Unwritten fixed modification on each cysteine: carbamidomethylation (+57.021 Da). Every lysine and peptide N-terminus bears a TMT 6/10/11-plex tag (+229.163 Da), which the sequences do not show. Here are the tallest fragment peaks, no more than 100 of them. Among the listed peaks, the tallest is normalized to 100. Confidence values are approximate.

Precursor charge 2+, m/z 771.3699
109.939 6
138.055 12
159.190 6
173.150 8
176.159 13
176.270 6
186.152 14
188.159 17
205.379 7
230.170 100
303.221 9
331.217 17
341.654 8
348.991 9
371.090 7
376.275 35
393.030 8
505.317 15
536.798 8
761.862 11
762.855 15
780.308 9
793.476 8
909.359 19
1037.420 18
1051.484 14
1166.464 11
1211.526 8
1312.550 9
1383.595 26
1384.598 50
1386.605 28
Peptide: TCCEEQEK (confidence 0.99)
Modifications: only the fixed ones; Calculated monoisotopic mass: 1540.7267 Da; Backbone bonds with an ion: 5 of 7; Taxon: Bos taurus; Stretches of unproven order: C3-E5
Fragment assignments:
230.17	intact tag
303.22	a1
331.22	b1
376.28	y1
505.32	y2
762.86	p-NH3²⁺
909.36	b5
1037.42	b6
1051.48	y6
1166.46	b7
1211.53	y7

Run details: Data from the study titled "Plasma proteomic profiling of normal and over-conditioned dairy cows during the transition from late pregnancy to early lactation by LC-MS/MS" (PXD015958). Biological source: Bos taurus. Experimental condition: strain: Holstein; material: blood plasma. Digested with trypsin. Instrument of acquisition: Q Exactive Plus.